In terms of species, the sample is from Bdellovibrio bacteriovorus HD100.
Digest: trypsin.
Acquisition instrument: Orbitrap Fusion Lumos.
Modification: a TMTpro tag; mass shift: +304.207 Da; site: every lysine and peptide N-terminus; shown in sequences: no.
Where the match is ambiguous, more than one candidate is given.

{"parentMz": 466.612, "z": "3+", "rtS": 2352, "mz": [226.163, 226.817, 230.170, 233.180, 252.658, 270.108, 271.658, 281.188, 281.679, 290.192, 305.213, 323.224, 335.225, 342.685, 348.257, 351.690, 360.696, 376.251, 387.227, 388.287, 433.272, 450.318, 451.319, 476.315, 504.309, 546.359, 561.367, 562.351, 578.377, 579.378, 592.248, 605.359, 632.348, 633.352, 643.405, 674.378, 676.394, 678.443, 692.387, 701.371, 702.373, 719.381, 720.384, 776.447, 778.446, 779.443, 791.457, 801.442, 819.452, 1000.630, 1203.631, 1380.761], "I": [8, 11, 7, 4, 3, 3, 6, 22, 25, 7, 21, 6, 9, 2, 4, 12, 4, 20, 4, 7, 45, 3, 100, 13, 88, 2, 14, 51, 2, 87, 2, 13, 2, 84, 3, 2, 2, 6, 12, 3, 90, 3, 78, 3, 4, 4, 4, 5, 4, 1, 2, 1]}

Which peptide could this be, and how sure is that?
AGAESVQK, probability 0.99

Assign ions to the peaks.
mz,ion
226.163,y1^2
281.679,y2-17^2
290.192,y2^2
305.213,tag ion
348.257,a1
376.251,b1
433.272,b2
451.319,y1
476.315,a3
504.309,b3
561.367,y2-18
562.351,y2-17
579.378,y2
605.359,a4
633.352,b4
678.443,y3
692.387,a5
702.373,b5-18
720.384,b5
791.457,a6
801.442,b6-18
819.452,b6

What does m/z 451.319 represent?
m/z 451.319 corresponds to y1, i.e. the last residue (K), charge 1+.

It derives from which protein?
Methyl-accepting transducer domain-containing protein (AZI85_11530, A0A150WCF4), residues 302 to 309; number of other genes with the same peptide: 2.

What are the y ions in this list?
y1, y2 and y3.